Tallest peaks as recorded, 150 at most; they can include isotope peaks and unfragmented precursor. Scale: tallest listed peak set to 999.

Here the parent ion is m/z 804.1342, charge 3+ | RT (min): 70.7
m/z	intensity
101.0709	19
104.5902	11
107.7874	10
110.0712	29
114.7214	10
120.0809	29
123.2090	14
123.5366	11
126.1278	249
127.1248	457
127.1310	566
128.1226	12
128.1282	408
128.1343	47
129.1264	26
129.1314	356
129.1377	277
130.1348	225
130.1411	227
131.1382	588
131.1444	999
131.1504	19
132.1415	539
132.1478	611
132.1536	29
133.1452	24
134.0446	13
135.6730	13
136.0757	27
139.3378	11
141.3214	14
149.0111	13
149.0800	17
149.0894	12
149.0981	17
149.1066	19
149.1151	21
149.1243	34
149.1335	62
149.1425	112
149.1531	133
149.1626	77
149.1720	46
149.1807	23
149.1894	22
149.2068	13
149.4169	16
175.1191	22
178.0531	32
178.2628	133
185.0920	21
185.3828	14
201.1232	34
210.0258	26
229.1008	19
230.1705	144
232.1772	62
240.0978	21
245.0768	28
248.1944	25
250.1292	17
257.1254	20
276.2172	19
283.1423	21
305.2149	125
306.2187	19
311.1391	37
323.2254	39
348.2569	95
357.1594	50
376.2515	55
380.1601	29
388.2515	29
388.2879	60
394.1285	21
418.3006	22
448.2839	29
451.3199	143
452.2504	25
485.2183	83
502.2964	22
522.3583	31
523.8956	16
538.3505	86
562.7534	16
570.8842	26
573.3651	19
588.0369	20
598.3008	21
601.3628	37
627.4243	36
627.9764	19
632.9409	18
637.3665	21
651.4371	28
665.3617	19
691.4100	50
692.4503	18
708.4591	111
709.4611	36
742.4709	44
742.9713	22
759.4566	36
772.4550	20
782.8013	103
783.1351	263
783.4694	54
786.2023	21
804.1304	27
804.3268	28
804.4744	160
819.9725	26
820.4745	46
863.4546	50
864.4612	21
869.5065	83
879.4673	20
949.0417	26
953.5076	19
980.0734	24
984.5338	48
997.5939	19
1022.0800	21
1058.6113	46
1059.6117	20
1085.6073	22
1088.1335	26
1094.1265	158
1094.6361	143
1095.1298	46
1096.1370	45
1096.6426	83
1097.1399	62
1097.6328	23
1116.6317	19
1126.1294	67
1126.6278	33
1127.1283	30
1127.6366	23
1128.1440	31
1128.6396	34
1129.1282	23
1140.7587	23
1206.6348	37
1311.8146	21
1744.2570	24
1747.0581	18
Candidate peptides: {"(+304.21)-M(+15.99)NVFDTELK(+304.21)GLSK(+304.21)": 0.90}
Monoisotopic mass: 2409.3759 Da
Error: +2.0 ppm
Share of listed intensity explained: 65%
Precursor neutral mass: 2409.381 Da
Assigned peaks:
m/z 451.3199: y1 +K(+304.21)
m/z 538.3505: y2 +S
m/z 651.4371: y3 +L
m/z 708.4591: y4 +G
m/z 1140.7587: y5 +K(+304.21)
m/z 570.8842: y5++
m/z 627.4243: y6++ +L
m/z 742.4709: y8++ +TE
m/z 980.0734: y12++
m/z 452.2504: b1 +(+304.21)-M(+15.99)
m/z 665.3617: b3 +NV
m/z 502.2964: b2-CH4SO
m/z 601.3628: b3-CH4SO
m/z 863.4546: b5-CH4SO
m/z 1206.6348: b8-CH4SO
m/z 637.3665: a3
m/z 782.8013: prec-CH4SO+++
m/z 804.1304: prec+++
m/z 120.0809: immonium F
m/z 305.2149: cleaved tag
m/z 126.1278: tag reporter
m/z 127.1248: tag reporter
m/z 127.1310: tag reporter
m/z 128.1226: tag reporter
m/z 128.1282: tag reporter
m/z 128.1343: tag reporter
m/z 129.1264: tag reporter
m/z 129.1314: tag reporter
m/z 129.1377: tag reporter
m/z 130.1348: tag reporter
m/z 130.1411: tag reporter
m/z 131.1382: tag reporter
m/z 131.1444: tag reporter
m/z 131.1504: tag reporter
m/z 132.1415: tag reporter
m/z 132.1478: tag reporter
m/z 132.1536: tag reporter
m/z 133.1452: tag reporter
m/z 306.2187: cleaved tag M+1
m/z 709.4611: y4 M+1
m/z 742.9713: y8++ M+1
m/z 783.1351: prec-CH4SO+++ M+1
m/z 783.4694: prec-CH4SO+++ M+2
m/z 864.4612: b5-CH4SO M+1

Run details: This sample is of Mus musculus origin. The sample was digested using trypsin. The instrument in this experiment was Orbitrap Fusion Lumos; ions were fragmented by HCD.